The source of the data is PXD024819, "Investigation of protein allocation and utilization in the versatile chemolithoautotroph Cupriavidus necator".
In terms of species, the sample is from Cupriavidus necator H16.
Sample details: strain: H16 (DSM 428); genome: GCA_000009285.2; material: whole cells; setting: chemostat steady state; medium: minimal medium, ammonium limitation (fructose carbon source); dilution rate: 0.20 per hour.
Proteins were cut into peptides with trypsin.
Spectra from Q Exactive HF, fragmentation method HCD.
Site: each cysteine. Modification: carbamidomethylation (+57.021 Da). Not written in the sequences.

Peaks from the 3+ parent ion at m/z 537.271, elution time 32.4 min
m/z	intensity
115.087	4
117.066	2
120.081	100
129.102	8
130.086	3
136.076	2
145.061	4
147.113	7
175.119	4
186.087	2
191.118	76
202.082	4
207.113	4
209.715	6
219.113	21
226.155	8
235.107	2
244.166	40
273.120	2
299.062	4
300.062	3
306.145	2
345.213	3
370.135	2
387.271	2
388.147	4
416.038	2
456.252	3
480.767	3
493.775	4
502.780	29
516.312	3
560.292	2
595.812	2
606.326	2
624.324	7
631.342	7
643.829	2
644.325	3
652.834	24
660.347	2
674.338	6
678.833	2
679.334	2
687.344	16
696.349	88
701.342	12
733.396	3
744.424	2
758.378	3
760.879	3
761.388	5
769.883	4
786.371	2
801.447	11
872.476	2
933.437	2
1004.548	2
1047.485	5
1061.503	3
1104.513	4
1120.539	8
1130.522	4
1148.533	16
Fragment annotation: 147.113 (y1 +K) | 244.166 (y2 +P) | 345.213 (y3 +T) | 606.326 (y5 +FN) | 1004.548 (y8 +IRE) | 502.780 (y8 2+) | 560.292 (y9 2+ +D) | 595.812 (y10 2+ +A) | 624.324 (y11 2+ +G) | 652.834 (y12 2+ +G) | 696.349 (y13 2+ +S) | 769.883 (y14 2+ +F) | 219.113 (b2 +AF) | 306.145 (b3 +S) | 129.102 (y1-H2O) | 130.086 (y1-NH3) | 226.155 (y2-H2O) | 493.775 (y8-H2O 2+) | 643.829 (y12-H2O 2+) | 644.325 (y12-NH3 2+) | 687.344 (y13-H2O 2+) | 760.879 (y14-H2O 2+) | 191.118 (a2) | 117.066 (int(SG-CO)) | 145.061 (int(SG)) | 186.087 (int(GGA)) | 202.082 (int(SGG)) | 207.113 (int(FS-CO)) | 235.107 (int(FS)) | 273.120 (int(SGGA)) | 120.081 (immonium F)
Peptide call: AFSGGADIREFNTPK
Confidence in the match: 99%
Other contenders: none
Modified residues: none | Molecular formula: C71H108N20O23 | Intensity explained: 77% | Species: Cupriavidus necator | Observed mass: 1608.791 Da | Order not fixed by the main ion series: I8-E10, F11-N12